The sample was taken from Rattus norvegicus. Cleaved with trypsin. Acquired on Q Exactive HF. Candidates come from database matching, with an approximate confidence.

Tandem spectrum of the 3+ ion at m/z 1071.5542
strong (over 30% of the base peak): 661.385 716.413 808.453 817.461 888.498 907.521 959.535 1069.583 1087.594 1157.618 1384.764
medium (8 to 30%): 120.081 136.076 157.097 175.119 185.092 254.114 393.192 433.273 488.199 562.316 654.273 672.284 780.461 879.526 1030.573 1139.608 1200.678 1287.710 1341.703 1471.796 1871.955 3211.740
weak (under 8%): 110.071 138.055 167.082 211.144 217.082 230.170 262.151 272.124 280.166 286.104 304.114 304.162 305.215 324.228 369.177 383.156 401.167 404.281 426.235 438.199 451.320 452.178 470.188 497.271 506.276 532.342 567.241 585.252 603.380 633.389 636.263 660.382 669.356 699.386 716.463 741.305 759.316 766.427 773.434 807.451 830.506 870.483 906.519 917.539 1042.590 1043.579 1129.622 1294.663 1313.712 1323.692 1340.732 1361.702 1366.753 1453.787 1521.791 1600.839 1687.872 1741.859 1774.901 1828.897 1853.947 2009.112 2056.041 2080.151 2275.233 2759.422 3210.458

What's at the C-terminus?
That is arginine (R).

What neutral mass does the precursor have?
From (m/z − 1.00728) × 3 we get 3211.641 Da.

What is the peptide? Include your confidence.
[TMTpro]-QEVFVYSPSPSSESPSLGAAATPIIMSR
P(correct): 99%
Lower-ranked matches: nothing close

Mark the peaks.
120.08: imm. F, 136.08: imm. Y, 157.10: internal SP-CO, 167.08: internal SP-H2O, 175.12: y(1), 185.09: internal SP, 211.14: internal PI, 217.08: internal SE, 254.11: internal SPS-H2O, 262.15: y(2), 272.12: internal SPS, 286.10: internal SSE-H2O, 304.11: internal SSE, 305.22: intact tag, 324.23: internal PII, 369.18: internal SPSP, 393.19: y(3), 401.17: internal PSSE, 426.24: internal PSLGA, 433.27: b(1), 488.20: internal PSSES, 497.27: internal PSLGAA, 506.28: y(4), 562.32: b(2), 585.25: internal PSPSSE, 633.39: a(3), 661.39: b(3), 699.39: y(6)-NH3, 716.41: y(6), 780.46: a(4), 808.45: b(4), 817.46: y(7), 870.48: y(8)-H2O, 879.53: a(5), 888.50: y(8), 907.52: b(5), 959.54: y(9), 1030.57: y(10), 1069.58: y(11)-H2O, 1087.59: y(11), 1129.62: a(7), 1139.61: b(7)-H2O, 1157.62: b(7), 1200.68: y(12), 1287.71: y(13), 1313.71: a(9), 1323.69: b(9)-H2O, 1341.70: b(9), 1366.75: y(14)-H2O, 1384.76: y(14), 1453.79: y(15)-H2O, 1471.80: y(15), 1600.84: y(16), 1687.87: y(17), 1741.86: b(13), 1774.90: y(18), 1828.90: b(14), 1853.95: y(19)-H2O, 1871.96: y(19), 2056.04: y(21)

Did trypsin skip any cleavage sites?
It has none.